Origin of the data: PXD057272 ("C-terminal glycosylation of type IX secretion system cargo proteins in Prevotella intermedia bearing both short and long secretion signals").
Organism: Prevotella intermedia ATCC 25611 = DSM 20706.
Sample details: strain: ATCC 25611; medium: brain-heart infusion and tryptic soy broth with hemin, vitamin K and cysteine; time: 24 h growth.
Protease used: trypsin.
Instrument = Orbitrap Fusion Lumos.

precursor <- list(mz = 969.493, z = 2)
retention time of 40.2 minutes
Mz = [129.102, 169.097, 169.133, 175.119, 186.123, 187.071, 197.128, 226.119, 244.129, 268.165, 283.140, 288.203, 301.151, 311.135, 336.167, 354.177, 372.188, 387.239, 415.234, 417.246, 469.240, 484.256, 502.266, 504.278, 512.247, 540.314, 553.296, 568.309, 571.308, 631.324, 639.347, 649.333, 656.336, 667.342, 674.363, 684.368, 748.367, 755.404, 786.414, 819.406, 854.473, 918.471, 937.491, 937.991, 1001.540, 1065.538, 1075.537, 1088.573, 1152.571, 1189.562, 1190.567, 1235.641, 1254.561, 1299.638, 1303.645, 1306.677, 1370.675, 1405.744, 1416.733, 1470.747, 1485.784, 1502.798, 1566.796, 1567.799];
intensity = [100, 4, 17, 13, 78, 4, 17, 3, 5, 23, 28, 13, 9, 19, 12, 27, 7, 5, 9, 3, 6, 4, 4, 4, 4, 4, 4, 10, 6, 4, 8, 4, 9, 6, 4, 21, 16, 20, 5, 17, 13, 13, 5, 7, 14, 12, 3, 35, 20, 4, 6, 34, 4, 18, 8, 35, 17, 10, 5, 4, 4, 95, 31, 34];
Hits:
1. ADGKPVAFSFVAPM(ox)SELR	0.99
Calculated mass: 1936.9717 Da
Matched intensity: 63%
Backbone bonds with an ion: 14 of 17
From protein: Large ribosomal subunit protein bL25 (rplY, A0A2M8TU77)
Position in protein: 38-55
Stretches of unproven order: A1-D2, G3-K4, P13-M14
Matched peaks: y1 = 175.119, b2 = 187.071, int(PVA) = 268.165, y2 = 288.203, int(DGK) = 301.151, b4-H2O = 354.177, b4 = 372.188, int(PVAF) = 415.234, y3 = 417.246, b5 = 469.240, int(PVAFS) = 502.266, y4 = 504.278, a6 = 540.314, b6 = 568.309, b7 = 639.347, int(PVAFSF) = 649.333, y6-CH4SO = 684.368, y6 = 748.367, y7-CH4SO = 755.404, b8 = 786.414, y7 = 819.406, y8-CH4SO = 854.473, y8 = 918.471, precursor-CH4SO²⁺ = 937.491, precursor-CH4SO²⁺ 13C = 937.991, y9-CH4SO = 1001.540, y9 = 1065.538, y10-CH4SO = 1088.573, y10 = 1152.571, y11-CH4SO = 1235.641, y11 = 1299.638, y12-CH4SO = 1306.677, y12 = 1370.675, y13-CH4SO = 1405.744, y14-CH4SO = 1502.798, y14 = 1566.796, y14 13C = 1567.799